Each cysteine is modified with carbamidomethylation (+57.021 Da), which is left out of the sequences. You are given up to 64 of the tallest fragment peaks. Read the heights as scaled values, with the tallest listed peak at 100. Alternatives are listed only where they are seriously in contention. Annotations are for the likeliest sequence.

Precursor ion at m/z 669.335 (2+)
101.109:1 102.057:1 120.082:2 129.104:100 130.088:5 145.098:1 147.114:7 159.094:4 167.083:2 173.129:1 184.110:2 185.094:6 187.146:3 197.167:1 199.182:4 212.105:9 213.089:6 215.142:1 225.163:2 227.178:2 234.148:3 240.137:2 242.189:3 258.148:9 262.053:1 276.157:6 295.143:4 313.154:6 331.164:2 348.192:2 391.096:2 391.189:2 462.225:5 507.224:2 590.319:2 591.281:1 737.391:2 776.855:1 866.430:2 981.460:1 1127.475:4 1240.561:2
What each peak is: no assignments
Potential peptides: not identified

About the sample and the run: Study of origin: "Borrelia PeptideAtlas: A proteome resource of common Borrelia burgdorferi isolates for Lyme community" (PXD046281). Sampled organism(s): Borreliella burgdorferi. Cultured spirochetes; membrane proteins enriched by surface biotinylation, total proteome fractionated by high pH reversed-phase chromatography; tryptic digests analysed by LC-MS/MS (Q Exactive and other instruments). Recorded for this sample: strain: B31; time: stationary phase; method: Q Exactive.